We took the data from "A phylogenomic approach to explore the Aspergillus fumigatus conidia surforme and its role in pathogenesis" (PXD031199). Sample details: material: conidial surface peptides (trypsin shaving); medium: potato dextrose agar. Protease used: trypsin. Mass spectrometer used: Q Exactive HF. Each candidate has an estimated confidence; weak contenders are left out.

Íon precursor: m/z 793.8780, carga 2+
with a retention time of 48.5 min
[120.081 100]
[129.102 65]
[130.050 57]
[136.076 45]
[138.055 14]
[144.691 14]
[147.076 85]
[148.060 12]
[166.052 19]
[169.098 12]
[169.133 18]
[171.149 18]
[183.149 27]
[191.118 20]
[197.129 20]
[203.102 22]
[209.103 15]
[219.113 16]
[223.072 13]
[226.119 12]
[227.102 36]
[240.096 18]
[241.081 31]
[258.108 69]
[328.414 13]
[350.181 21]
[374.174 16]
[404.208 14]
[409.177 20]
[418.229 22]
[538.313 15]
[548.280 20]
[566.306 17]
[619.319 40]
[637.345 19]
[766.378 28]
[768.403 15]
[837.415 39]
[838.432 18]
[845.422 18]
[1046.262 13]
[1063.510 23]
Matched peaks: y1 (147.08); b2 (219.11); b5 (566.31); b6 (637.35); b7 (766.38); b8 (837.42); b10 (1063.51); y1-NH3 (130.05); y2-H2O (258.11); a2 (191.12); a5 (538.31); int. AP (169.10); int. HA (209.10); int. PE (227.10); int. PIHAE (548.28); int. PIHAEA (619.32); imm. F (120.08)
Likeliest peptide: FAPIHAEAPEFTEQ - almost certain, 99%
Modifications: none
Elemental formula: C73H103N17O23
Precursor error: +0.1 ppm
Explained intensity: 54%
Bonds covered: 7 of 13
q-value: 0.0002
Observed mass: 1585.741 Da
Cleavage: one end was not made by the enzyme
Order taken from the database: F1-A2, P3-H5, P9-E10, F11-E13